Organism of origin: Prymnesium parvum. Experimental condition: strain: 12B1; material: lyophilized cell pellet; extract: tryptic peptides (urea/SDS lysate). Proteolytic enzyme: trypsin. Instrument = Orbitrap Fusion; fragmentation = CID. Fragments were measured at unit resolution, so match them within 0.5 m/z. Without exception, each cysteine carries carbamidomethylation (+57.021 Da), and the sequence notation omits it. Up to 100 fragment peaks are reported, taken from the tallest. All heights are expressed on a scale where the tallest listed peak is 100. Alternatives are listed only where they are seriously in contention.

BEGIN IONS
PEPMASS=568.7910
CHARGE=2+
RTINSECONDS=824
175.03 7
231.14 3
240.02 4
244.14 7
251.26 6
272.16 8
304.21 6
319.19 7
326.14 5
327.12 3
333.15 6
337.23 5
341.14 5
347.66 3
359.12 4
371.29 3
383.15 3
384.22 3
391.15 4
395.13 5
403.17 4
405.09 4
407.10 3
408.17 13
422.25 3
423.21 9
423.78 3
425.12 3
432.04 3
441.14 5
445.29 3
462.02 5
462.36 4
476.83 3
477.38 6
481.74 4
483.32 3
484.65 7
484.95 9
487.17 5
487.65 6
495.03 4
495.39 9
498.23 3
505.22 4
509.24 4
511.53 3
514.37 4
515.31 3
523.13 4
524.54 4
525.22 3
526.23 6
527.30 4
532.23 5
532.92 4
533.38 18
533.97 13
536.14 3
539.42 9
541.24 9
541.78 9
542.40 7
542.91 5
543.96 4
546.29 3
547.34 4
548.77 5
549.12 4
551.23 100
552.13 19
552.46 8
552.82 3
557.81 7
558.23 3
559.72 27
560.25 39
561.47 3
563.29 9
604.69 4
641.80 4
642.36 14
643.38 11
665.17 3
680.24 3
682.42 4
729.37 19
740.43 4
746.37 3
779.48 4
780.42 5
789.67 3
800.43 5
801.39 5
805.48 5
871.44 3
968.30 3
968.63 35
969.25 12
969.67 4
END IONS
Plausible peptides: {"APPAASPAGGGQR": "99%"}
PTMs: none
Matched intensity: 25%
From protein: Calmodulin (AB1Y20_016095, A0AB34JYK5)
Protein positions: 521-533
Taxon: Prymnesium parvum
Precursor neutral mass: 1135.567 Da
Assigned peaks: 175.03 [y1]; 319.19 [b4-H2O]; 337.23 [b4]; 408.17 [b5]; 484.95 [y11++]; 495.39 [b6]; 533.38 [y12++]; 560.25 [p-H2O++]; 642.36 [y7]; 729.37 [y8]; 800.43 [y9]; 871.44 [y10]; 968.63 [y11]